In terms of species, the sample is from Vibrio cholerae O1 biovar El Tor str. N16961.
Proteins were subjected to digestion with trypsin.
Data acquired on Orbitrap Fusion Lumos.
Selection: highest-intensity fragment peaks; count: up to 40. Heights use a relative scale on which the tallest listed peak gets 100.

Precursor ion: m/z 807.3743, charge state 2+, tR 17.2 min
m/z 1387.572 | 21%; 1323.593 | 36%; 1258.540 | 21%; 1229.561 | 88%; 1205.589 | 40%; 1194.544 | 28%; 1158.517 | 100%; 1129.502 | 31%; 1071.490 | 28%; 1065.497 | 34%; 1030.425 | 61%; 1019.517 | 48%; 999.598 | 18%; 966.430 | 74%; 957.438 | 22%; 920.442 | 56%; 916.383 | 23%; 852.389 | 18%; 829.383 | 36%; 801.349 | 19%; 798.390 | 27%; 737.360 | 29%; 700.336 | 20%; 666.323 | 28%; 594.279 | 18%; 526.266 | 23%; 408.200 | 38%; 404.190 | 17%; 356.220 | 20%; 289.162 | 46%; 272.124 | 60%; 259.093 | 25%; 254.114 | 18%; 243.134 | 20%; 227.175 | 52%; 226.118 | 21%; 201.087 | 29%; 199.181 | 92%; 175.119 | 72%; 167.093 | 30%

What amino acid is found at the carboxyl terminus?
R (arginine).

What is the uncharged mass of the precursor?
Computed: 1612.734 Da. Method: (m/z − 1.00728) × 2.

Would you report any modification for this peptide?
Yes, it has oxidation on M9.

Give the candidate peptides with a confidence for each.
LLEEVNDQM[Oxidation]STYR
Certainty: 99%

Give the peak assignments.
175.119 [y1]; 199.181 [a2]; 227.175 [b2]; 356.220 [b3]; 526.266 [y4]; 737.360 [y6-CH4SO]; 801.349 [y6]; 852.389 [y7-CH4SO]; 916.383 [y7]; 966.430 [y8-CH4SO]; 1030.425 [y8]; 1065.497 [y9-CH4SO]; 1129.502 [y9]; 1158.517 [b10-NH3]; 1194.544 [y10-CH4SO]; 1258.540 [y10]; 1387.572 [y11]

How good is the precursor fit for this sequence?
That is an error of -3.9 ppm, since the calculated m/z is 807.3774.

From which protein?
FAD:protein FMN transferase (apbE, A5F5Y3), residues 58 to 70.

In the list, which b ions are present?
b2 and b3.